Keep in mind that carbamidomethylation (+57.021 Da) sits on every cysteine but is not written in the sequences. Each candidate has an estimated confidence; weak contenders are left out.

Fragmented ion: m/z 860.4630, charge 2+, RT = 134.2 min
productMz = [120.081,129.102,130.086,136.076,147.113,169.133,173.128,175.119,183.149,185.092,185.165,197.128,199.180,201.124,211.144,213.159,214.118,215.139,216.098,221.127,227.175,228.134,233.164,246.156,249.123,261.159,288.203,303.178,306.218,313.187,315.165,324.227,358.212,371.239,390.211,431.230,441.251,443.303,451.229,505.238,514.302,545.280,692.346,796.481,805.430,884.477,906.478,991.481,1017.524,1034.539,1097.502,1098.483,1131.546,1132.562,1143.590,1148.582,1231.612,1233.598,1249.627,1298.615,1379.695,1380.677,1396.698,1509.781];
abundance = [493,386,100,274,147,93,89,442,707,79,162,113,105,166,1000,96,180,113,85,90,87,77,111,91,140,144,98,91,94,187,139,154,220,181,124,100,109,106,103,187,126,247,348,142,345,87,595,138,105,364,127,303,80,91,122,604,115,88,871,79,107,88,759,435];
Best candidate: LPLFTNQTLFNQQR (0.99)
Chemical formula: C78H122N22O22
Mass error: +0.6 ppm
Matched intensity: 64%
Bond coverage: 12 of 13
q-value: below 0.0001
Peak annotations: 120.081 is imm. F, 175.119 is y1, 183.149 is a2, 197.128 is int TL-18, 211.144 is b2, 215.139 is int TL, 216.098 is int TN, 221.127 is int FT-28, 233.164 is int LF-28, 249.123 is int FT, 261.159 is int LF, 303.178 is y2, 306.218 is b3-18, 324.227 is b3, 358.212 is int PLF, 431.230 is y3, 545.280 is y4, 692.346 is y5, 805.430 is y6, 906.478 is y7, 1034.539 is y8, 1131.546 is y9-17, 1148.582 is y9, 1231.612 is y10-18, 1249.627 is y10, 1396.698 is y11, 1509.781 is y12

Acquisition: This one is from Schistosoma mansoni. Experimental condition: material: male head; time: adult, 45 days after mouse infection; sex: male. Digestion: trypsin.